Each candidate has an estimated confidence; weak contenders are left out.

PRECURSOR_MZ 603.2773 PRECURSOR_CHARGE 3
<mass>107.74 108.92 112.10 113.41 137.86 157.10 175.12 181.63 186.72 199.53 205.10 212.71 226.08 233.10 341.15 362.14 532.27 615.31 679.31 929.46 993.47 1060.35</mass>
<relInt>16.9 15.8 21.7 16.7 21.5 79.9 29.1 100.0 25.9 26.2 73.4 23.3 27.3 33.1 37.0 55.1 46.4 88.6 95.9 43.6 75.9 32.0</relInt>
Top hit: TMEINPENSIM[Oxidation]DELR
Reliability: 90%
Runners-up: none
Elemental formula: C73H122N20O29S2
Monoisotopic mass: 1806.8128 Da
Mass error: -1.5 ppm
Matched intensity: 54%
Cleavages seen: 6 of 14
Precursor neutral mass: 1806.810 Da
Peak identities:
mz,ion
679.31,y5
615.31,y5-64
993.47,y8
205.10,a2
362.14,b3
532.27,y4
341.15,int. NPE
233.10,b2
175.12,y1

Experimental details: In terms of species, the sample is from Arabidopsis thaliana. Digestion of the proteins employed trypsin. Setup: Orbitrap Fusion, HCD.